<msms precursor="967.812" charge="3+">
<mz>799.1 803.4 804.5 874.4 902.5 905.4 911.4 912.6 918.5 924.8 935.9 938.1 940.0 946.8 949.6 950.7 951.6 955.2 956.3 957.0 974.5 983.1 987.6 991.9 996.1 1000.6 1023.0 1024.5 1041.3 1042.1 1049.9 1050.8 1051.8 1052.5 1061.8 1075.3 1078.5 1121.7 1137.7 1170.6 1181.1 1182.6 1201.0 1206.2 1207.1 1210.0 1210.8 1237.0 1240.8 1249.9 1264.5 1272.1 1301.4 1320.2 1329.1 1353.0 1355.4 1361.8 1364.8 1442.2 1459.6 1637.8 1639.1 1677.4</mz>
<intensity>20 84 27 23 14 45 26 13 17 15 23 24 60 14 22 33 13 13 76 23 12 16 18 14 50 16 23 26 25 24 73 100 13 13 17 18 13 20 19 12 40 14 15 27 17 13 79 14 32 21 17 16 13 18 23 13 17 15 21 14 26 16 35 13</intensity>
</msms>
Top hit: GNPTIEADIILNDGTIGSAM(ox)VPSGASTGAR (confidence 0.90)
PTMs: oxidation on M20
Formula: C120H201N35O46S
Monoisotopic mass: 2900.4186 Da
Explained intensity: 32%
Backbone bonds with an ion: 11 of 29
Residues the ladder does not order: G1-I5, E6-D8, N12-I16, G17-M20, P22-G24, T27-R30
Fragment ions:
803.4,y9
902.5,y10
1264.5,y14
996.1,y21++
1052.5,y22++
1210.0,y25++
911.4,b9
1024.5,b10
1137.7,b11
1637.8,b16
1000.6,b20++
1049.9,b21++
1170.6,b24++
1206.2,b25++
1249.9,b26++
1240.8,b26-H2O++
1355.4,b29-H2O++
804.5,y9 isotope
912.6,b9 isotope

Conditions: Species listed for the study: Bathymodiolus thermophilus and Bathymodiolus azoricus. Sample details: material: gill tissue. Digestion protease: trypsin. Fragments were measured at unit resolution, so match them within 0.5 m/z.